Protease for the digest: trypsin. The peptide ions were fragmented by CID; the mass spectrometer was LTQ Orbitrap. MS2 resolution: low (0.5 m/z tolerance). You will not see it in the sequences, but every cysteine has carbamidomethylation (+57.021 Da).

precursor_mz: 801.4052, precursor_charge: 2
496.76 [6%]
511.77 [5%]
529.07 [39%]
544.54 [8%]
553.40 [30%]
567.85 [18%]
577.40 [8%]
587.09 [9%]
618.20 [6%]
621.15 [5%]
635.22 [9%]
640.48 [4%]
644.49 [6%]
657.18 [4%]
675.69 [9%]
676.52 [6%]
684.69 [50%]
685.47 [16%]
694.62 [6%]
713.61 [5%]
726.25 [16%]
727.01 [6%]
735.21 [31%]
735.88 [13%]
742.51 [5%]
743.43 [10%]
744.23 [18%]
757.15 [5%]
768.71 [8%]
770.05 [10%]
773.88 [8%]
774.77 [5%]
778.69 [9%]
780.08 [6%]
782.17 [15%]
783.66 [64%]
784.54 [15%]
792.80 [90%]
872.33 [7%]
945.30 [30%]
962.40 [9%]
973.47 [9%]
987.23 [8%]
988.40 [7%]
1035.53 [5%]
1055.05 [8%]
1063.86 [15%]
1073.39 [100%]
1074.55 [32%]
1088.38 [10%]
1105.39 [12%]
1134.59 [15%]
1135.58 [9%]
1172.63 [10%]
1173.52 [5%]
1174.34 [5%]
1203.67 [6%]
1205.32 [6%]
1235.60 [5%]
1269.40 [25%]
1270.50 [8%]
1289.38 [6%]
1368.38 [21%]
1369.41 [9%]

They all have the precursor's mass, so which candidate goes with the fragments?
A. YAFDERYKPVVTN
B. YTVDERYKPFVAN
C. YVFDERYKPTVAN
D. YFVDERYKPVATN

(A)

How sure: almost certain
Ion assignments: 1073.39 [b8], 684.69 [b11++ or y11++], 529.07 [y5], 1074.55 [b8 13C], 735.21 [b12++], 945.30 [b7], 553.40 [y9++], 1269.40 [b10], 1368.38 [b11], 782.17 [b6], 1105.39 [y9], 1088.38 [y9-NH3], 635.22 [b10++], 1369.41 [b11 13C], 1270.50 [b10 13C], 657.18 [y6]